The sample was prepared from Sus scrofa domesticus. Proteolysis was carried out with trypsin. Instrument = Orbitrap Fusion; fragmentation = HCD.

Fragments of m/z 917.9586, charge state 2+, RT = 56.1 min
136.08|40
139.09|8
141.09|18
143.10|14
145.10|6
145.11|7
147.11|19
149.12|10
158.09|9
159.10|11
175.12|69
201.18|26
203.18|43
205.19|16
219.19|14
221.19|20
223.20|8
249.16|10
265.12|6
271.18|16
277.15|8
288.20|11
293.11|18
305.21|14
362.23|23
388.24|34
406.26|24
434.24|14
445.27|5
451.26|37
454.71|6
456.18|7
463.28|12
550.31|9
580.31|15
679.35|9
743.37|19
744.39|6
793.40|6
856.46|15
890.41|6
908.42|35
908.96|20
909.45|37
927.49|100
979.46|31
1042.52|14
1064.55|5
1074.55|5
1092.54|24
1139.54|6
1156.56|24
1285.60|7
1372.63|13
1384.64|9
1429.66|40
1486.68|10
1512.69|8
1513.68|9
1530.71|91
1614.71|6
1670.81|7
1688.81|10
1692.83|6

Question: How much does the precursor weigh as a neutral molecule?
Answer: Result 1833.903 Da; calc: (m/z − 1.00728) × 2.

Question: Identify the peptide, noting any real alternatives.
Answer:
  (+304.21)-TGSENDALYEYLR (prob. 99%)

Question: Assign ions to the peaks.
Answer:
136.08,imm Y
158.09,y1-NH3
175.12,y1
249.16,int. LY-CO
265.12,int. YE-CO
271.18,y2-NH3
277.15,int. LY
288.20,y2
293.11,int. YE
406.26,b1
434.24,y3-NH3
445.27,b2-H2O
451.26,y3
456.18,int. YEY
463.28,b2
550.31,b3
580.31,y4
679.35,b4
743.37,y5
793.40,b5
856.46,y6
890.41,b6-H2O
908.42,b6
908.96,precursor-H2O(2+)
909.45,precursor-NH3(2+)
927.49,y7
979.46,b7
1042.52,y8
1064.55,a8
1074.55,b8-H2O
1092.54,b8
1139.54,y9-NH3
1156.56,y9
1285.60,y10
1372.63,y11
1384.64,b10
1429.66,y12
1530.71,b11-NH3